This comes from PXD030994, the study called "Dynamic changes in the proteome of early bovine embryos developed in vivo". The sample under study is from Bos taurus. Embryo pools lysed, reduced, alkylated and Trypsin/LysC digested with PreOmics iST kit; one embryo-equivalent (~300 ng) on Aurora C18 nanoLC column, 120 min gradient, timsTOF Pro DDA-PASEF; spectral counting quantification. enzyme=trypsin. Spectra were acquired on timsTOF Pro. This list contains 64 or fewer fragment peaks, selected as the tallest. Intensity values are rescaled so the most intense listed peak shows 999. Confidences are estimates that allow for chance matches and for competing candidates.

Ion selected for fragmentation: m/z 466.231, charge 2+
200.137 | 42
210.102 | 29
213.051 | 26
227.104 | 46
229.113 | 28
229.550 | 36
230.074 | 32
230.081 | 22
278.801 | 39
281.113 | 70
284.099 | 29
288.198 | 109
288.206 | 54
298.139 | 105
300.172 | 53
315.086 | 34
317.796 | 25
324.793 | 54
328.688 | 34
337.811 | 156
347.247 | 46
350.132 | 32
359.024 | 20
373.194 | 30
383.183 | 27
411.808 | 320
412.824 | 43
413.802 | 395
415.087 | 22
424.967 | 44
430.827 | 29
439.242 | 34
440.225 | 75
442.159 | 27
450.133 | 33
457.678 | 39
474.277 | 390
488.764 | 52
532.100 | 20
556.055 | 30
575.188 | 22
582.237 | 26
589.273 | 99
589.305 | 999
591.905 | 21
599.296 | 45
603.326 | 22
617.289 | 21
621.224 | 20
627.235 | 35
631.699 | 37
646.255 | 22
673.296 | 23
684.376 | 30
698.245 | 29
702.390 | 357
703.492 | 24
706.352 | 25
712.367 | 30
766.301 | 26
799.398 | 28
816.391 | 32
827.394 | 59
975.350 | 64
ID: DNIDWLR 0.98
PTMs: none
Calculated mass: 930.4559 Da
Intensity explained: 40%
Bonds covered: 4 of 6
Protein: Low-density lipoprotein receptor-related protein 2 (LRP2, F1N6H1)
Neutral mass: 930.447 Da
Stretches of unproven order: D1-N2, L6-R7
Interpreted peaks: 288.21 y2 +LR, 474.28 y3 +W, 589.31 y4 +D, 702.39 y5 +I, 230.07 b2 +DN, 684.38 y5-H2O, 799.40 y6-NH3, 213.05 b2-NH3, 627.24 b5-NH3